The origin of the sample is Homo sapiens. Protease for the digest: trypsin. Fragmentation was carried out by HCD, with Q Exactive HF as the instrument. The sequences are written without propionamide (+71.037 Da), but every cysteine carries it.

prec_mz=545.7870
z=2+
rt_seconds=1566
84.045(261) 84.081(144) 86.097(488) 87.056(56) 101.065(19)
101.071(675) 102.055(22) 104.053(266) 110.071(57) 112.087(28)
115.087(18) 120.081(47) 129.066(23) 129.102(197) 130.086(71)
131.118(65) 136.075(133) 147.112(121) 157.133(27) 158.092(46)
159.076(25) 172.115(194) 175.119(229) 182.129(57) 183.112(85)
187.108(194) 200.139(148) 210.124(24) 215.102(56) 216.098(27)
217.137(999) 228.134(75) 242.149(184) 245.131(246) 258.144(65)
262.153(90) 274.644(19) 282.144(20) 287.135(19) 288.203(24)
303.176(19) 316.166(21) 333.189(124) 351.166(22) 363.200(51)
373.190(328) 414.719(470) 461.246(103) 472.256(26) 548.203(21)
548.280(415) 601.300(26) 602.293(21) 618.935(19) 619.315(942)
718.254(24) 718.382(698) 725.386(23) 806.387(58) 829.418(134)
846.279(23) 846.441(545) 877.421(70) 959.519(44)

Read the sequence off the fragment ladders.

The precursor has m/z 545.7870 and charge 2+, which gives a neutral mass of 1089.559 Da.

The y series is read from the C-terminus and starts from water plus a proton (19.018):
y1 175.119: +156.101 = R
y2 262.153: +87.034 = S
y3 333.189: +71.036 = A
y4 461.246: +128.057 = Q
y5 548.280: +87.034 = S
y6 619.315: +71.035 = A
y7 718.382: +99.067 = V
y8 846.441: +128.059 = Q
y9 959.519: +113.078 = L/I
Subtract the last y ion from the whole peptide (MH+): 131.05 = M

From the N-terminus, the b series, with one proton (1.007) as its origin:
b2 245.131: +244.124 = maybe F + P, or L/I + M; order not shown
b3 373.190: +128.059 = Q
b4 472.256: +99.066 = V
b 829.418: +357.162 = a gap that this step does not resolve
Subtracting water and the last b ion from MH+: 243.14 = maybe D + K, or R + S; order not shown

We match the spectrum to MLQVASQASR, calculated mass 1089.560 Da. Caveat: nothing in these steps tells L from I.

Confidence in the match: 0.99
Peaks accounted for:
- 84.045: imm(Q-NH3)
- 86.097: imm(L/I)
- 101.071: imm(Q)
- 104.053: imm(M)
- 112.087: imm(R-NH3)
- 158.092: y1-NH3
- 159.076: AS internal
- 175.119: y1
- 200.139: QV-CO internal
- 216.098: SQ internal
- 217.137: a2
- 228.134: QV internal
- 242.149: LQ internal
- 245.131: b2
- 258.144: VAS internal
- 262.153: y2
- 274.644: y5²⁺
- 287.135: ASQ internal
- 316.166: y3-NH3
- 333.189: y3
- 373.190: b3
- 414.719: y8-H2O²⁺
- 461.246: y4
- 472.256: b4
- 548.280: y5
- 601.300: y6-H2O
- 602.293: y6-NH3
- 619.315: y6
- 718.382: y7
- 829.418: b8
- 846.441: y8
- 959.519: y9